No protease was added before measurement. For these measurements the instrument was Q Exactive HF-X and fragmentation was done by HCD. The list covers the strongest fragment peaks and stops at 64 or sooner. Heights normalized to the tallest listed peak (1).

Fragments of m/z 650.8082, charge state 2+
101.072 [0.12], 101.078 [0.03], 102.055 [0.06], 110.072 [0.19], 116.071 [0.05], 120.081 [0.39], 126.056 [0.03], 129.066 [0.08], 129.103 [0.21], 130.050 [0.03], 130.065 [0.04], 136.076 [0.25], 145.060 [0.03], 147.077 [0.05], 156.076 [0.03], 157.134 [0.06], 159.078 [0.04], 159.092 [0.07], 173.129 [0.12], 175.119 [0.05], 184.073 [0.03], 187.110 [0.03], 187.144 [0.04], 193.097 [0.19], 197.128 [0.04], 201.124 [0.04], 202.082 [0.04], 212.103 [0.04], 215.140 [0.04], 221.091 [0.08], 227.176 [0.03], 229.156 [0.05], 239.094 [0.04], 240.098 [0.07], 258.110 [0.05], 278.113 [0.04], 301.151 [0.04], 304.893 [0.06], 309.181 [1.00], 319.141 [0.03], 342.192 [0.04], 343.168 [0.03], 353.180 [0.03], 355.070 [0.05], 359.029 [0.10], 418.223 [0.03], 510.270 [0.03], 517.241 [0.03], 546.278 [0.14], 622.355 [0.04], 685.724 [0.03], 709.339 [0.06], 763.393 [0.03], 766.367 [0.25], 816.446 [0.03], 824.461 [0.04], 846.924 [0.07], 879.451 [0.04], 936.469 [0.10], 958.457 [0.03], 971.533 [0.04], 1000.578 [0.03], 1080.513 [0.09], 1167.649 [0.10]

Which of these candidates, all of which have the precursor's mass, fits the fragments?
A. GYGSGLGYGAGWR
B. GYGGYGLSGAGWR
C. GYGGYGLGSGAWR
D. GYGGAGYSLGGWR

Choice A, GYGSGLGYGAGWR. The number of matched b and y ions is 10 for A, 6 for B, 4 for C and 5 for D.

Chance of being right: 0.99
Peak labels: 136.076 (imm. Y), 159.092 (imm. W), 175.119 (y1), 184.073 (int GSG-H2O), 193.097 (a2), 202.082 (int GSG), 221.091 (b2), 278.113 (b3), 418.223 (y3), 517.241 (b6-H2O), 546.278 (y5), 709.339 (y6), 766.367 (y7), 879.451 (y8), 936.469 (y9), 1080.513 (y11)